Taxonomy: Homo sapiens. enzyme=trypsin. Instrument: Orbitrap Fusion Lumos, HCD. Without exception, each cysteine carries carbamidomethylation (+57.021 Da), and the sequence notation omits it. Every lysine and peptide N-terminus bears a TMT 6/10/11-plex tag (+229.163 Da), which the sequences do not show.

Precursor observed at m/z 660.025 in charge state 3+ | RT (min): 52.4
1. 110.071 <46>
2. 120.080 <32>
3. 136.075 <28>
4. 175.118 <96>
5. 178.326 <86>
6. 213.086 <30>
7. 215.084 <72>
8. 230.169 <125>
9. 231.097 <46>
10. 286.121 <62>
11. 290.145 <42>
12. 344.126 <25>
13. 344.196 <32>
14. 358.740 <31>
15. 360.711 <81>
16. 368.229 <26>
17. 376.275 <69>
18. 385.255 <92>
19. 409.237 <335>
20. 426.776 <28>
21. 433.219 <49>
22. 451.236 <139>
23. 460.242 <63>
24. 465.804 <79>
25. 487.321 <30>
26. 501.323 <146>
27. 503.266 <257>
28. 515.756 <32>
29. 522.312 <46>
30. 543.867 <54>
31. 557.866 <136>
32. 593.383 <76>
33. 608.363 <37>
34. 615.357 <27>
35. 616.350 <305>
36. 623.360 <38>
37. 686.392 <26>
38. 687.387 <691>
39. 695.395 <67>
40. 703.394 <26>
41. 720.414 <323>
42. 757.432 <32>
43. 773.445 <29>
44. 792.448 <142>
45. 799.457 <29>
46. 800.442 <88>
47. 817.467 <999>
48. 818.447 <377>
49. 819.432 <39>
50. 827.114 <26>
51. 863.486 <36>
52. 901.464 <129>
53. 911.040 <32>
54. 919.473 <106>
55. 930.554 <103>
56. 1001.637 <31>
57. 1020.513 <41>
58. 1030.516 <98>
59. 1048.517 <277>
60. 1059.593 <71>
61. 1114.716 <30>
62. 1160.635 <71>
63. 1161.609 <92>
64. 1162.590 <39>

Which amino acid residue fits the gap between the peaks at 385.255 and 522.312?
Observed difference: 137.057. Matching residue: histidine (H). Residue mass: 137.059.

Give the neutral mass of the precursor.
1977.053 Da, i.e. (m/z − 1.00728) × 3.

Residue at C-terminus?
Arginine [R].

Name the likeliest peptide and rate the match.
ASDIAMTELPPTHPIR 0.99

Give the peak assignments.
y(1) +R 175.118 | y(3) +PI 385.255 | y(4) +H 522.312 | y(5) +T 623.360 | y(6) +P 720.414 | y(6)^2 360.711 | y(7) +P 817.467 | y(7)^2 409.237 | y(8) +L 930.554 | y(9) +E 1059.593 | y(10) +T 1160.635 | b(3) +ASD 503.266 | b(4) +I 616.350 | b(5) +A 687.387 | b(7) +MT 919.473 | b(8) +E 1048.517 | b(9) +L 1161.609 | y(3)-NH3 368.229 | y(6)-NH3 703.394 | y(7)-H2O 799.457 | y(7)-NH3 800.442 | b(7)-H2O 901.464 | b(8)-H2O 1030.516 | internal TE-H2O 213.086 | internal TE 231.097 | internal PPTH 433.219 | H immonium 110.071 | whole tag 230.169

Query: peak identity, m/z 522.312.
The m/z 522.312 peak is y(4), meaning the last 4 residues (HPIR), charge 1+.

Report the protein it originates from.
14-3-3 protein epsilon (YWHAE, P62258), residues 155 to 170.

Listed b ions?
b3, b4, b5, b7, b8 and b9.